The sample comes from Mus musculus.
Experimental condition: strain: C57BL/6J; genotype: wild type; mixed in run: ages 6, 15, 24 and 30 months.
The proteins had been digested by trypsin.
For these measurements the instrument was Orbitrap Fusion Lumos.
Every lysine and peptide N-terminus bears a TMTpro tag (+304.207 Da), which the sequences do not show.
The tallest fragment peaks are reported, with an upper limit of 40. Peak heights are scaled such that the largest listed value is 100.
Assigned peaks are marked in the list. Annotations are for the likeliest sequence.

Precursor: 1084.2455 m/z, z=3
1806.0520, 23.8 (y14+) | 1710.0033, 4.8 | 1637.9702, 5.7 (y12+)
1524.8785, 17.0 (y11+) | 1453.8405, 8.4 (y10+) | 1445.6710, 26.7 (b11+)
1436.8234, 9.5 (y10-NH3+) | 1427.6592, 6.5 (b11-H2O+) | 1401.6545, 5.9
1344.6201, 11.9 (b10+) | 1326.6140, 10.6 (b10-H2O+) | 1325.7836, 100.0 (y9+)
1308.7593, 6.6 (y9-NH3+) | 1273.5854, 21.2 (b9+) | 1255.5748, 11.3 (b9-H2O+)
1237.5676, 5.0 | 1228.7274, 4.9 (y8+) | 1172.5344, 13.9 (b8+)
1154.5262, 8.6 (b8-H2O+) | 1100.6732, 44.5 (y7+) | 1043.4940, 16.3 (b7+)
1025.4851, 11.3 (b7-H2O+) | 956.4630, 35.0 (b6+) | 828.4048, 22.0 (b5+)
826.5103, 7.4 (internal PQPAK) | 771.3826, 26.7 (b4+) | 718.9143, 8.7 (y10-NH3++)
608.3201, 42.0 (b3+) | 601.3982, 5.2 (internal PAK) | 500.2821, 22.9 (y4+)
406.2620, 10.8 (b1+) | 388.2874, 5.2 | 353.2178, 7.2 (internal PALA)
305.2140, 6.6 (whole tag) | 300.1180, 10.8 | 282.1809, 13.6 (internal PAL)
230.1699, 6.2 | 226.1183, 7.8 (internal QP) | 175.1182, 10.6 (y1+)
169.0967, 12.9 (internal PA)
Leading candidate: TSDYGQSETATPALAQPQPAKPVER, high
Formula: C129[13C]14H230N34[15N]4O47
Theoretical neutral mass: 3249.7127 Da
Mass error: +0.6 ppm
Share of listed intensity explained: 94%
Backbone bonds with an ion: 18 of 24
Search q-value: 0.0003
Order not fixed by the main ion series: S2-D3, P12-A13, P19-K21, P22-E24